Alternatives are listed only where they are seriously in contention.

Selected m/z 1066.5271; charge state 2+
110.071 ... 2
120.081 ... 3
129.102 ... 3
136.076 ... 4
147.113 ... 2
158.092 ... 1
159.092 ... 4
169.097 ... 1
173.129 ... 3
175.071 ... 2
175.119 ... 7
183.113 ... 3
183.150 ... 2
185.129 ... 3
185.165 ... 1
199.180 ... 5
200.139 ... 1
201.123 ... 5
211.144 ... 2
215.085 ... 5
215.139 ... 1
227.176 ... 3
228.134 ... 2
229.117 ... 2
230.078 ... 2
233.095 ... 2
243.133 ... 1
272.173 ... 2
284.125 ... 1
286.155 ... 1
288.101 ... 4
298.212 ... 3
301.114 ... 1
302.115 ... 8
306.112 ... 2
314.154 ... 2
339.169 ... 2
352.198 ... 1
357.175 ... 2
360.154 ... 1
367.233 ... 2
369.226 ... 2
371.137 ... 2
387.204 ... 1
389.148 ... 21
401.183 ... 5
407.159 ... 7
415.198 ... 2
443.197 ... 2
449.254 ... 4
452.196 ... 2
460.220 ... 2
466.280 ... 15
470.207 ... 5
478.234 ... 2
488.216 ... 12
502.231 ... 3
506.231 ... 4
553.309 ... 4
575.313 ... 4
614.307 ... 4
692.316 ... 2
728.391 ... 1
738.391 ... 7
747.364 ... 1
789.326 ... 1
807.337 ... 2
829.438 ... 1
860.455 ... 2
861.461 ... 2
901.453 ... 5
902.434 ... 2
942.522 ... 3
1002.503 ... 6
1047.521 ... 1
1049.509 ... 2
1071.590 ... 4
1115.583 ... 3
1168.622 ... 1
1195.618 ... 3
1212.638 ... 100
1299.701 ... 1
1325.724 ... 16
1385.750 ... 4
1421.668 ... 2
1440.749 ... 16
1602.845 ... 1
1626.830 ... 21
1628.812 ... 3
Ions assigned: {"y11": 1212.638, "b4-H2O": 389.148, "y14": 1626.830, "y13": 1440.749, "y12": 1325.724, "y4": 466.280, "b5-H2O": 488.216, "internal WD": 302.115, "b4": 407.159, "y1": 175.119, "y7": 738.391, "y9": 1002.503, "internal VWD": 401.183, "internal TV": 201.123, "internal MT-H2O": 215.085, "y8": 901.453, "b3-H2O": 288.101, "y4-NH3": 449.254, "imm(W)": 159.092, "imm(Y)": 136.076, "b5": 506.231, "y5": 553.309, "y11-NH3": 1195.618, "internal TV-CO": 173.129, "y10": 1115.583, "internal TVWD": 502.231, "internal TV-H2O": 183.113, "y2": 272.173, "internal WDI": 415.198, "y3": 369.226, "b3": 306.112, "internal DI": 229.117, "a5": 478.234, "internal MT": 233.095, "internal IP": 211.144, "b2": 175.071, "b7": 807.337, "internal IP-CO": 183.150, "b6": 692.316, "internal VW": 286.155, "y1-NH3": 158.092, "internal TVW": 387.204, "y3-NH3": 352.198, "b7-H2O": 789.326, "internal LT": 215.139}
Possible identities:
1. SSMTVWDIPLTYGQSPPPR	99%
Modified residues: none | Formula: C96H146N24O29S | Monoisotopic mass: 2131.0408 Da | Precursor error: -0.6 ppm | Explained intensity: 77% | Backbone bonds with an ion: 16 of 18 | Precursor neutral mass: 2131.040 Da | Cleavage: one end was not made by the enzyme | Residues the ladder does not order: G13-Q14

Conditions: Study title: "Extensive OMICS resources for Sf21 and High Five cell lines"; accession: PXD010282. Species listed for the study: Spodoptera frugiperda and Trichoplusia ni. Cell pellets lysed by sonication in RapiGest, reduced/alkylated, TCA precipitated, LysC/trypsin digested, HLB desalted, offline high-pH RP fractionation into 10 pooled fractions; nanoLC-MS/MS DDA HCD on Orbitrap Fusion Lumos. Sample conditions: strain: Sf21; material: cells; extract: tryptic peptides, high pH reversed-phase prefractionated; method: MaxQuant Andromeda peak list, HCD FTMS. The sample was digested using trypsin. The peak lists were processed by MaxQuant, which moves fragments of known charge to their 1+ m/z.